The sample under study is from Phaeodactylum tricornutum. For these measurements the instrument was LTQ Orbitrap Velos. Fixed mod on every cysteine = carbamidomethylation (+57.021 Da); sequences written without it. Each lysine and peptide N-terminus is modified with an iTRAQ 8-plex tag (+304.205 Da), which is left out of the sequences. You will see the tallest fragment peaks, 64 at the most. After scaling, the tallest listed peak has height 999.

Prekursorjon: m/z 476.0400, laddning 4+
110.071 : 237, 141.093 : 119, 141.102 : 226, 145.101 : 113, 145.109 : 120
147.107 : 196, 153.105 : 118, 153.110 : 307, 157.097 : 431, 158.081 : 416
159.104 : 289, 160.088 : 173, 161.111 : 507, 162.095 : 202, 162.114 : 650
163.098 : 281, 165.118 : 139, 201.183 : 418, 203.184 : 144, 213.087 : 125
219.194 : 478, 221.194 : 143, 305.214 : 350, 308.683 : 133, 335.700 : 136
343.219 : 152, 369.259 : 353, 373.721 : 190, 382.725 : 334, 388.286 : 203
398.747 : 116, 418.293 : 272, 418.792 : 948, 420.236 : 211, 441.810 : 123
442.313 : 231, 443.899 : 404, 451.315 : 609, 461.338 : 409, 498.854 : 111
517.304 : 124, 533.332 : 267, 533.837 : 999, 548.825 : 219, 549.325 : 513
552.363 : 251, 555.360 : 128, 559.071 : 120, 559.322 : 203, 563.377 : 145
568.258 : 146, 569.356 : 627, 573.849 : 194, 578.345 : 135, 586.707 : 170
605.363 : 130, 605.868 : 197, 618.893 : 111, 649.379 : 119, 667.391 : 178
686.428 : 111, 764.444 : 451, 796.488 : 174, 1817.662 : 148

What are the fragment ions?
451.315 is y1 +K | 552.363 is y2 +T | 667.391 is y3 +D | 764.444 is y4 +P | 382.725 is y4^2+ | 420.236 is b1 +D | 533.837 is b4^2+ +LTK | 569.356 is b5^2+ +A | 649.379 is y3-18 | 373.721 is y4-18^2+ | 305.214 is whole tag

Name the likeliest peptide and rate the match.
DLTKAPDTK
ID confidence: very strong, 99%